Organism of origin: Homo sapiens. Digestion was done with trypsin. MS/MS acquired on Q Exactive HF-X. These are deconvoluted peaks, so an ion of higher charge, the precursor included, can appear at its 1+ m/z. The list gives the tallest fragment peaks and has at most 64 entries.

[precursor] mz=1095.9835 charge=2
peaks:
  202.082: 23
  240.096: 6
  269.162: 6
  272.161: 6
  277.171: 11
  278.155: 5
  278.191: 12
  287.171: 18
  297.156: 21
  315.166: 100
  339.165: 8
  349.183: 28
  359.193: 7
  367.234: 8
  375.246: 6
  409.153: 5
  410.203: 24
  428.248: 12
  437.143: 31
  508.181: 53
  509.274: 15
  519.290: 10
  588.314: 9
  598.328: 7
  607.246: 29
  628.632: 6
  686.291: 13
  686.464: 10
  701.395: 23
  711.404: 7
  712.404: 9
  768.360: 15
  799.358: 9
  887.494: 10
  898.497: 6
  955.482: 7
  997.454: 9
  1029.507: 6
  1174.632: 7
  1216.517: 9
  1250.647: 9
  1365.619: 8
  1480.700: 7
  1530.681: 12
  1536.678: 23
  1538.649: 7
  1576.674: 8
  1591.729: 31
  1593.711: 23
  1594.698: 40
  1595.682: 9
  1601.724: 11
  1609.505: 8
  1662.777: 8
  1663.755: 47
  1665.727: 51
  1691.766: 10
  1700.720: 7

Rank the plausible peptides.
#1 NSLLAGGDDDTM[Oxidation]SVIS[Phospho]GISSR: fairly confident

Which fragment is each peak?
- 349.183: y3
- 519.290: y5
- 686.291: y6
- 799.358: y7
- 202.082: b2
- 315.166: b3
- 428.248: b4
- 588.314: y6-H3PO4
- 701.395: y7-H3PO4
- 887.494: y9-H3PO4
- 1216.517: y11-NH3
- 1365.619: y13-H3PO4
- 1594.698: y16-H3PO4
- 1665.727: y17-H3PO4
- 297.156: b3-H2O
- 287.171: a3

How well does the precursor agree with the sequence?
The computed m/z is 1095.9829; the error is therefore +0.6 ppm.

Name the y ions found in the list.
y3, y5, y6 and y7.

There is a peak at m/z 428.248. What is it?
m/z 428.248: b4, the first 4 residues (NSLL), charge 1+.